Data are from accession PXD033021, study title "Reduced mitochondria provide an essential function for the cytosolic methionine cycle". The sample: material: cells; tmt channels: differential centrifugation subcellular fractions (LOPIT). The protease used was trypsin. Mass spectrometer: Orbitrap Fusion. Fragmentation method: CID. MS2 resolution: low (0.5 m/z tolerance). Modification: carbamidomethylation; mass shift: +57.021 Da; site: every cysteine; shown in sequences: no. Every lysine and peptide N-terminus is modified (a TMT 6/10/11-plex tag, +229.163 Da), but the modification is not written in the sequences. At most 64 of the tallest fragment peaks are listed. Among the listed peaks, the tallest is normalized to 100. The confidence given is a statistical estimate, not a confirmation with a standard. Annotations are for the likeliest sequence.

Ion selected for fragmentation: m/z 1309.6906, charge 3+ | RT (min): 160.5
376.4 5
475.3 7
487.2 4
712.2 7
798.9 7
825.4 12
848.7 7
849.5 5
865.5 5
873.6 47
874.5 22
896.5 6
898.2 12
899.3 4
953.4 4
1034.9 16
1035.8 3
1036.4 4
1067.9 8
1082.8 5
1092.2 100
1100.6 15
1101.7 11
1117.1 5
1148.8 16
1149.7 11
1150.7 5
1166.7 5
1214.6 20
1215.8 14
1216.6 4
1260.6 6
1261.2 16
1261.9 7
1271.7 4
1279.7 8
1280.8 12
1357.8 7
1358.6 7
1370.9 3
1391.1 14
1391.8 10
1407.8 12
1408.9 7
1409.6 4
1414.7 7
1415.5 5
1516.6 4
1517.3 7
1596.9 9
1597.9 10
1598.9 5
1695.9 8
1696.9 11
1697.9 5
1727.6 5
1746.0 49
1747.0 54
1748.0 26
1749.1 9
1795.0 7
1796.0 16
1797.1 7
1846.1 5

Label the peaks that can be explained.
376.4 -> y1 +K | 475.3 -> y2 +V | 1034.9 -> y7 | 1148.8 -> y8 +N | 1279.7 -> y9 +M | 1407.8 -> y10 +Q | 1746.0 -> y13 +PQL | 873.6 -> y13++ | 1516.6 -> y25++ | 825.4 -> b6 | 896.5 -> b7 +A | 953.4 -> b8 +G | 1100.6 -> b9 +F | 1214.6 -> b10 +N | 1596.9 -> b14 | 1695.9 -> b15 +V | 1795.0 -> b16 +V | 898.2 -> b16++ | 1035.8 -> y7 isotope | 1101.7 -> b9 isotope | 1149.7 -> y8 isotope | 1597.9 -> b14 isotope | 1747.0 -> y13 isotope

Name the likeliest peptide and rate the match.
AANPEIAGFNPDAVVVCQVPQLQMNPAEYVVK, 99%